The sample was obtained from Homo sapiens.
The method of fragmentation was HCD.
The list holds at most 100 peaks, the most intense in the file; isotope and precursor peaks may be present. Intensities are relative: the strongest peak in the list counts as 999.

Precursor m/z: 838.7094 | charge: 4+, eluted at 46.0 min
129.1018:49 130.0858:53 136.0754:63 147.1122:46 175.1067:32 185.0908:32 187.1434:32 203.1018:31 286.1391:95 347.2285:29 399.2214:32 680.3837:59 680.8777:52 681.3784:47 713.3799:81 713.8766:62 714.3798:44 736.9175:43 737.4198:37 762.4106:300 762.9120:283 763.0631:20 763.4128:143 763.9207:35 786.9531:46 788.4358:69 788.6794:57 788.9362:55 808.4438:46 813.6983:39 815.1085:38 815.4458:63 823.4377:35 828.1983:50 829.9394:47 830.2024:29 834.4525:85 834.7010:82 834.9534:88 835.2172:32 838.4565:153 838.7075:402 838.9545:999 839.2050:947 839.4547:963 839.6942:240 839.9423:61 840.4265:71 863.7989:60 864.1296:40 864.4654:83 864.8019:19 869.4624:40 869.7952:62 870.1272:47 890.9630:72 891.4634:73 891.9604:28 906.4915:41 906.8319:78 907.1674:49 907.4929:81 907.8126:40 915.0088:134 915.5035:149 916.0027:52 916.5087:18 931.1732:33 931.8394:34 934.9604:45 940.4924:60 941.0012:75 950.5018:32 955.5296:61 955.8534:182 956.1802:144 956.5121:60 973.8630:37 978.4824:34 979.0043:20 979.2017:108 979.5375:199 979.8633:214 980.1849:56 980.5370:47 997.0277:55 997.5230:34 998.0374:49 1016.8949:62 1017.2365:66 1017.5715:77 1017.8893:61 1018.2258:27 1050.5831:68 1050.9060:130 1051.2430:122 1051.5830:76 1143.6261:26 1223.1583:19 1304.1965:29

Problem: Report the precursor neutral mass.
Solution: Result 3350.808 Da; calc: (m/z − 1.00728) × 4.

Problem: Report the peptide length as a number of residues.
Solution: 32 amino acid residues.

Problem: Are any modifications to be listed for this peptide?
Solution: No, none.

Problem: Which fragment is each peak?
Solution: y1 +K at 147.1122 | y3 +TV at 347.2285 | y15²⁺ at 762.4106 | y18²⁺ +AAD at 890.9630 | y19²⁺ +V at 940.4924 | y20²⁺ +I at 997.0277 | y23²⁺ +HGV at 1143.6261 | y25³⁺ +FR at 863.7989 | y26³⁺ +K at 906.4915 | y27³⁺ +F at 955.5296 | y28³⁺ +A at 979.2017 | y29³⁺ +L at 1016.8949 | y30³⁺ +T at 1050.5831 | b2 +TT at 203.1018 | b12²⁺ at 680.3837 | b13²⁺ +I at 736.9175 | b17²⁺ at 915.0088 | b24³⁺ at 815.1085 | b25³⁺ +Y at 869.4624 | y1-H2O at 129.1018 | y1-NH3 at 130.0858 | b2-H2O at 185.0908 | b3-H2O at 286.1391 | b4-H2O at 399.2214 | a2 at 175.1067 | prec-NH3⁴⁺ at 834.4525 | prec⁴⁺ at 838.7075 | immonium Y at 136.0754 | b13²⁺ iso1 at 737.4198 | y15²⁺ iso1 at 762.9120 | y15²⁺ iso2 at 763.4128 | y15²⁺ iso3 at 763.9207 | b24³⁺ iso1 at 815.4458 | prec-NH3⁴⁺ iso1 at 834.7010 | prec-NH3⁴⁺ iso2 at 834.9534 | prec⁴⁺ iso1 at 838.9545 | prec⁴⁺ iso2 at 839.2050 | prec⁴⁺ iso3 at 839.4547 | y25³⁺ iso1 at 864.1296 | y25³⁺ iso2 at 864.4654 | y25³⁺ iso3 at 864.8019 | b25³⁺ iso1 at 869.7952 | b25³⁺ iso2 at 870.1272 | y18²⁺ iso1 at 891.4634 | y18²⁺ iso2 at 891.9604 | y26³⁺ iso1 at 906.8319 | y26³⁺ iso2 at 907.1674 | b17²⁺ iso1 at 915.5035 | b17²⁺ iso2 at 916.0027 | b17²⁺ iso3 at 916.5087 | y19²⁺ iso1 at 941.0012 | y28³⁺ iso1 at 979.5375 | y28³⁺ iso2 at 979.8633 | y20²⁺ iso1 at 997.5230 | y29³⁺ iso1 at 1017.2365 | y29³⁺ iso2 at 1017.5715

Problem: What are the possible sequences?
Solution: TTTLAFKFRHGVIVAADSRATAGAYIASQTVK
Confidence in the match: 99%